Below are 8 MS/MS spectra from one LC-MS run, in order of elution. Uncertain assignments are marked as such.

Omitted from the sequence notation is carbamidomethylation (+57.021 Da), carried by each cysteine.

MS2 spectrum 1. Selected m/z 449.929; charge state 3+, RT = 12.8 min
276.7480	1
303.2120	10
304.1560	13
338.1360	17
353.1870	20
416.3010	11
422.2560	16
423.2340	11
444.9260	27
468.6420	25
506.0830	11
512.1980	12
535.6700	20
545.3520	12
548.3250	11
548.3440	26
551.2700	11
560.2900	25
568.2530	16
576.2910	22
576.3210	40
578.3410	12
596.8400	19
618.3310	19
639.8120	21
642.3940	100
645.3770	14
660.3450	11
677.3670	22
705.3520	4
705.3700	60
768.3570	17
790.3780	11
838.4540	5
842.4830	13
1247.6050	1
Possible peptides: {"GPRPPAEPEIKR selected as M+1": "99%"}
Mods: none
Molecular formula: C59H99N19O17
Matched intensity: 42%
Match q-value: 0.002
Marked peaks: 303.2120 = y2+, 416.3010 = y3+, 642.3940 = y5+, 842.4830 = y7+, 596.8400 = y10++, 645.3770 = y11++, 576.3210 = b6+, 705.3700 = b7+, 353.1870 = b7++

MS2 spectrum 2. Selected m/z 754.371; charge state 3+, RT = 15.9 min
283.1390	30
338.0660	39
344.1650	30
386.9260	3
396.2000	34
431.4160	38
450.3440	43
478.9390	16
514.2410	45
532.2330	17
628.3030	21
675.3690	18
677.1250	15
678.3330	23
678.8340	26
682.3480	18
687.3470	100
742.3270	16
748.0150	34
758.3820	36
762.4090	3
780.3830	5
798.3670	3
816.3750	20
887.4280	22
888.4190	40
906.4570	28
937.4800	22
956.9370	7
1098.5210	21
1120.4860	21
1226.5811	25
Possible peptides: {"TASQAASGAAAPNAGQGSSAATSGLR selected as M+1": "90%"}
Mods: none
Molecular formula: C89H150N32O37
Matched intensity: 43%
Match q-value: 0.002
Marked peaks: 675.3690 = y7+, 762.4090 = y8+, 906.4570 = y10+, 687.3470 = y15++, 758.3820 = y17++, 816.3750 = b10+, 887.4280 = b11+, 1098.5210 = b13+, 1226.5811 = b15+, 678.3330 = y15-H2O++, 678.8340 = y15-NH3++, 798.3670 = b10-H2O+, 283.1390 = internal APN

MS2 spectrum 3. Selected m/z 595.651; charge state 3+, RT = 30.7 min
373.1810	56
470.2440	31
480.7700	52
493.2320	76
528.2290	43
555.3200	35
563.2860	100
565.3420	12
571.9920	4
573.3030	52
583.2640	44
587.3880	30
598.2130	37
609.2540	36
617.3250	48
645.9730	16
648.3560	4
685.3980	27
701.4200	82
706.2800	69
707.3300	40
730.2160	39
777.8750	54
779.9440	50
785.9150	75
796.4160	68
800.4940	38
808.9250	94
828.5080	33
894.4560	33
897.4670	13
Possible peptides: {"APLRNSADCVNVDLLK": "85%", "anything else": "15%"}
Mods: only the fixed ones
Molecular formula: C75H129N23O25S
Matched intensity: 30%
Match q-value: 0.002
Marked peaks: 587.3880 = y5+, 701.4200 = y6+, 800.4940 = y7+, 480.7700 = y8++, 617.3250 = y11++, 808.9250 = y14++, 493.2320 = b9++

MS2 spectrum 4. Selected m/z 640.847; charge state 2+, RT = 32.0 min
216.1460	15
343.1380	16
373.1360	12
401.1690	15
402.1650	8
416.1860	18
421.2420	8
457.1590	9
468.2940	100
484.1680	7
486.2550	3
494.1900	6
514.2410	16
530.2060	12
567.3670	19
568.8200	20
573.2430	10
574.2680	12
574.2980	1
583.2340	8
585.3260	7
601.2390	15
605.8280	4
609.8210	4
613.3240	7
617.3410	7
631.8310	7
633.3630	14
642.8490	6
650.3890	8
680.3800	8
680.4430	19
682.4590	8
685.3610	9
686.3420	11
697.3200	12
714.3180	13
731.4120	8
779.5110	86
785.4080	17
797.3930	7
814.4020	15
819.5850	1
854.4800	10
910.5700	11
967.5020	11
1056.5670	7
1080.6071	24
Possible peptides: {"AEN(deam)GEVLVPVPR": "95%"}
Mods: deamidation on N3
Molecular formula: C56H93N15O19
Matched intensity: 48%
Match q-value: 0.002
Marked peaks: 468.2940 = y4+, 567.3670 = y5+, 680.4430 = y6+, 779.5110 = y7+, 1080.6071 = y10+, 373.1360 = b4+, 601.2390 = b6+, 714.3180 = b7+, 484.1680 = b5-H2O+, 583.2340 = b6-H2O+, 631.8310 = p-H2O++, 401.1690 = internal N(deam)GEV

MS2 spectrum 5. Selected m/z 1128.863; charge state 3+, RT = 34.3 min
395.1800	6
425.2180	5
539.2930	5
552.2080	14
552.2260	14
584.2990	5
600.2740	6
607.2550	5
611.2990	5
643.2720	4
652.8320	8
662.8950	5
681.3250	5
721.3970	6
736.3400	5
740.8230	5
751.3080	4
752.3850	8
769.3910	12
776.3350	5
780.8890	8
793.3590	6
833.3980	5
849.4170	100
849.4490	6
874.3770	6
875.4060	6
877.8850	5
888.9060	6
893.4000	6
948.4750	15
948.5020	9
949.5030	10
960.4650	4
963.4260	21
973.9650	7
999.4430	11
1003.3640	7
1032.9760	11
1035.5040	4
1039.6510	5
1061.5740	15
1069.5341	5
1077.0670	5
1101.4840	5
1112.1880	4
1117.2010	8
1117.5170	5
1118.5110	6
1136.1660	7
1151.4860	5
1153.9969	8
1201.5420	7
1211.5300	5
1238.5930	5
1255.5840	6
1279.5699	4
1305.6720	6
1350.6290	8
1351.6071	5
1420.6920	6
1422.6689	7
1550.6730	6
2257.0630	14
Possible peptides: {"MGAYEP(ox)ATAASTGAAAEEAGGAGAGDALVPAAGGASYR selected as M+1": "80%", "M(ox)GAYEPATAASTGAAAEEAGGAGAGDALVPAAGGASYR selected as M+1": "10%"}
The fragments leave the site open.
Marked peaks (top candidate): 425.2180 = y3+, 681.3250 = y7+, 849.4170 = y9+, 948.5020 = y10+, 1061.5740 = y11+, 652.8320 = y14++, 752.3850 = y17++, 780.8890 = y18++, 973.9650 = y22++, 1238.5930 = y29++, 552.2080 = b5+, 949.5030 = y10+ 13C

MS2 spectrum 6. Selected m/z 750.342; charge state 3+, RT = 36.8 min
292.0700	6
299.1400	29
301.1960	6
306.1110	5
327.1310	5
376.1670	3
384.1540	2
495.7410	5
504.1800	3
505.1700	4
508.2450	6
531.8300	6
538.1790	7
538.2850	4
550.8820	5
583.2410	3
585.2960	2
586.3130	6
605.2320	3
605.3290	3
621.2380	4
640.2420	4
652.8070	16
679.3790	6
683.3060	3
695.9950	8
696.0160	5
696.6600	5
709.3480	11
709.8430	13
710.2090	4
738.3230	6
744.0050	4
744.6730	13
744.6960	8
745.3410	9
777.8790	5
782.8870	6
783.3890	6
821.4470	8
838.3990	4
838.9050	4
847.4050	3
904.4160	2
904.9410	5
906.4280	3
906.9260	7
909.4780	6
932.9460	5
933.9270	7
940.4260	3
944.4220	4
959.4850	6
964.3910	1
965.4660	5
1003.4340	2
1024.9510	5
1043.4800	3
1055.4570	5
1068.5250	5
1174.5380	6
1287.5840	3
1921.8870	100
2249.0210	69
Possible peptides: {"YYGGNEFIDQAERLCQER selected as M+1": "90%"}
Mods: only the fixed ones
Molecular formula: C96H142N28O33S
Matched intensity: 40%
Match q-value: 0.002
Marked peaks: 495.7410 = y7++, 652.8070 = y10++, 709.3480 = y11++, 782.8870 = y12++, 847.4050 = y13++, 904.4160 = y14++, 932.9460 = y15++, 1921.8870 = y16+, 327.1310 = b2+, 384.1540 = b3+, 944.4220 = b8+, 1287.5840 = y10-NH3+, 838.3990 = y13-H2O++, 838.9050 = y13-NH3++, 299.1400 = a2+, 744.0050 = p-H2O+++, 783.3890 = y12++ 13C

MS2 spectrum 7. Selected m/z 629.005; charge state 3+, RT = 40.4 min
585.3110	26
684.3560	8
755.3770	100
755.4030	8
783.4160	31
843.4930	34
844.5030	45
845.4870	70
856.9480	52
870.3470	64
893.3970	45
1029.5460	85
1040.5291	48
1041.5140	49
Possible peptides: {"VAAARDQAADALELLEAR selected as M+2": "60%", "anything else": "40%"}
Marked peaks: 843.4930 = y7+, 1029.5460 = y9+, 856.9480 = y16++, 783.4160 = b8+, 1040.5291 = b11+, 844.5030 = y7+ 13C

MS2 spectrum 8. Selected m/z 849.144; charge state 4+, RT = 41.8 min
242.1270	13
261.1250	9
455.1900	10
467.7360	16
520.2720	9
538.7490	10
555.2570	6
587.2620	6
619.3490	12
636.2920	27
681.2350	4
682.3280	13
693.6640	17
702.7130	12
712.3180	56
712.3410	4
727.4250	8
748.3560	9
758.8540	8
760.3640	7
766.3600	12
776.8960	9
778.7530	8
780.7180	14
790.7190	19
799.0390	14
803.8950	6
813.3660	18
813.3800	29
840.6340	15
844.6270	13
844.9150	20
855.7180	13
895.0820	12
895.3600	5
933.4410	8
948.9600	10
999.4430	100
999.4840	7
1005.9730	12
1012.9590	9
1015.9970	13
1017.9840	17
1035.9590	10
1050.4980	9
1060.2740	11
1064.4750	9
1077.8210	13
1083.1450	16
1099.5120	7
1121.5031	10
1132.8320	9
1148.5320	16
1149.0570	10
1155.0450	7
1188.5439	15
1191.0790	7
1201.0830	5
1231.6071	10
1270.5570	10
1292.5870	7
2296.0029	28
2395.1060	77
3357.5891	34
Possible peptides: {"AVDAETAEKAFKQYANDN(deam)GVDGVWTYDDATK": "65%", "AVDAETAEKAFKQYAN(deam)DNGVDGVWTYDDATK": "20%", "anything else": "15%"}
The fragments leave the site open.
Marked peaks (top candidate): 712.3180 = y6+, 813.3660 = y7+, 999.4430 = y8+, 1270.5570 = y11+, 587.2620 = b6+, 776.8960 = b14++, 1012.9590 = b19++, 2296.0029 = b22+, 1148.5320 = b22++, 2395.1060 = b23+, 799.0390 = b23+++, 1083.1450 = b30+++, 803.8950 = b15-NH3++, 844.6270 = p-H2O++++

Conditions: The biological source of the sample is Chlamydomonas reinhardtii. The sample: material: purified mitochondria; extract: immunoprecipitation eluate. The peptides result from digestion with trypsin. Data acquired on Q Exactive.